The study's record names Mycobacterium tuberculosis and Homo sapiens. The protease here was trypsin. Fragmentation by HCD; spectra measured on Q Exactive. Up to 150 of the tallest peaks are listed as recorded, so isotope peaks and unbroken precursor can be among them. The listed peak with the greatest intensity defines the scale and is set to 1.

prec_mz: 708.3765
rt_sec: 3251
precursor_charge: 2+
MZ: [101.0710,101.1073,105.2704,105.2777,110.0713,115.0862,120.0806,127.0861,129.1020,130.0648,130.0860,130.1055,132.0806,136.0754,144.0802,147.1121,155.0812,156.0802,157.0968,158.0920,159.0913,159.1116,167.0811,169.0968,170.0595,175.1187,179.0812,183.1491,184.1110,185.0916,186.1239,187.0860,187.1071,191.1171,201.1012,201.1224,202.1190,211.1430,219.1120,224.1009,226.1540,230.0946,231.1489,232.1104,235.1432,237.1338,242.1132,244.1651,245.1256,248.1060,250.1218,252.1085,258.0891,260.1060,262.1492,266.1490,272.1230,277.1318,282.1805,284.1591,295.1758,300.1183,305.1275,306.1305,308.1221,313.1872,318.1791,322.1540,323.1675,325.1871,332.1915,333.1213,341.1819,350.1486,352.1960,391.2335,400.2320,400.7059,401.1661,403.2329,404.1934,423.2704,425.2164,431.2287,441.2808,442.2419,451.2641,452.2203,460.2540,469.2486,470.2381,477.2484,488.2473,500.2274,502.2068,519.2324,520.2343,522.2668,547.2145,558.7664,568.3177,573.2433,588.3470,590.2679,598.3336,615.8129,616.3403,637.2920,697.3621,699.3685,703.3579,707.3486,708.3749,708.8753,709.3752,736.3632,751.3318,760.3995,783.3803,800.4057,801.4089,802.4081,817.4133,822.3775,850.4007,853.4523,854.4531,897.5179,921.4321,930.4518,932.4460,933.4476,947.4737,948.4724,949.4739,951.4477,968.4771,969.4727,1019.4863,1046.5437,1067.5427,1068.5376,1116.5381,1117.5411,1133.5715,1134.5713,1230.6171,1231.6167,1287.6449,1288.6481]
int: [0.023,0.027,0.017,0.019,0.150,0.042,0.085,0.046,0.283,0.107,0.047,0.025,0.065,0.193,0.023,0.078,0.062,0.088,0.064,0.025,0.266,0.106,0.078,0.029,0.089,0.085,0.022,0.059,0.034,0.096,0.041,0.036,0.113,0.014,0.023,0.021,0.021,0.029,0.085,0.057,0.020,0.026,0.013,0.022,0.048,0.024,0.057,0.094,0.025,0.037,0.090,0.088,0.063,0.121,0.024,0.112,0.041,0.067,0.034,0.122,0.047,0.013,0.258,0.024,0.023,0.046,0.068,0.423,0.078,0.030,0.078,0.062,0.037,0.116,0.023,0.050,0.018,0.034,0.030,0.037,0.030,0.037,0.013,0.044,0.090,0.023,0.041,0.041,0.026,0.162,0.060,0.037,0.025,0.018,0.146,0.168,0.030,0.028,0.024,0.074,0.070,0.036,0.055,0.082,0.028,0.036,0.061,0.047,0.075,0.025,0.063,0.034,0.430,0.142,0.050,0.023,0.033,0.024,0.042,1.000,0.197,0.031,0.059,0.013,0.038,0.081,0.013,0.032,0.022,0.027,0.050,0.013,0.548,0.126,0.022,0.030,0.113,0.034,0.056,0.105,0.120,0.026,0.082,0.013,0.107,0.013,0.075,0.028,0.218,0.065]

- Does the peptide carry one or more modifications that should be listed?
  Yes. Modification(s): carbamidomethylation on C9.

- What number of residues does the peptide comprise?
  Number of residues: 11.

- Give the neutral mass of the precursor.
  Using (m/z − 1.00728) × 2, the mass is 1414.738 Da.

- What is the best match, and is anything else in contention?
  KPSREDLRC[Carbamidomethyl]VR 0.85

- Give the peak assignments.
  101.11 → a1+
158.09 → y1-NH3+
175.12 → y1+
226.15 → b2+
295.18 → b3-H2O+
313.19 → b3+
470.24 → internal PSRE
598.33 → b5+
699.37 → precursor-H2O++
930.45 → y7-NH3+
947.47 → y7+
948.47 → y7+ 13C
949.47 → y7+ 13C2
1287.64 → y10+
1288.65 → y10+ 13C

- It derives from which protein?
  FadR family transcriptional regulator (DSJ38_10040, A0ABD7HA24, Mycobacterium tuberculosis), residues 352 to 362; number of other genes with the same peptide: 4.

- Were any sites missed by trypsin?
  Missed cleavage count: 2; located after R4 and R8.

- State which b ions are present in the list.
  b2, b3 and b5.

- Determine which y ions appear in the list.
  y1, y7 and y10.